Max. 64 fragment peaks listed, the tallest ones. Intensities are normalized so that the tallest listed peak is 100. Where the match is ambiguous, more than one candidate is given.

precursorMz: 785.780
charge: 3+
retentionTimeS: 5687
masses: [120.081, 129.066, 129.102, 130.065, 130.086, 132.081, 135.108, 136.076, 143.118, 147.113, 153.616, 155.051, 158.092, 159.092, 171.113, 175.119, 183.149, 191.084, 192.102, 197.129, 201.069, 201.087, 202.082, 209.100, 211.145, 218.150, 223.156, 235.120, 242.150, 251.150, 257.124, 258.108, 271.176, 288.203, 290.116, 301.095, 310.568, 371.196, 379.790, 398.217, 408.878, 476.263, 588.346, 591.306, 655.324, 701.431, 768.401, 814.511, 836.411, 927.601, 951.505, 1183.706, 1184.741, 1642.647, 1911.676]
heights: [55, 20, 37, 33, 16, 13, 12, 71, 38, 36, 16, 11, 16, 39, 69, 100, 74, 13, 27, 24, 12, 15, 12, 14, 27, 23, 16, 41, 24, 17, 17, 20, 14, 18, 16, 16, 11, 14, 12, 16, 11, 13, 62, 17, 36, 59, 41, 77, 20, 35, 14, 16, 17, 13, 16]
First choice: LGAEFHIPHGLANALLISNVIR
Certainty: near certain, 99%
Competing matches: none found
Modified residues: none
Formula: C108H175N31O28
Explained intensity: 63%
Backbone bonds with an ion: 12 of 21
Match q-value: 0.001
Order not shown by the fragments: L1-G2, F5-H6, P8-L11, A12-A14, S18-V20
Peak labels:
ion	m/z
y1	175.119
y7	814.511
internal IP-CO	183.149
b2	171.113
y5	588.346
y6	701.431
F immonium	120.081
b7	768.401
internal PH	235.120
a2	143.118
b6	655.324
y8	927.601
internal IP	211.145
b3	242.150
internal GA	129.066
internal GAE	258.108
y2	288.203
internal HI	251.150
internal ANA	257.124
internal HI-CO	223.156
y11	1183.706
internal FHI	398.217
y1-NH3	158.092
internal AE	201.087
b4	371.196
y2-NH3	271.176
internal PHGLA	476.263
internal SN	202.082

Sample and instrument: The study covers Aeromonas bestiarum and Aeromonas rivuli. Experimental condition: strain: DSM 13956; material: culture supernatant (secretome); medium: M9 minimal medium with amorphous chitin 0.5 g/L. Proteolysis was carried out with trypsin. Measured on Q Exactive HF (HCD).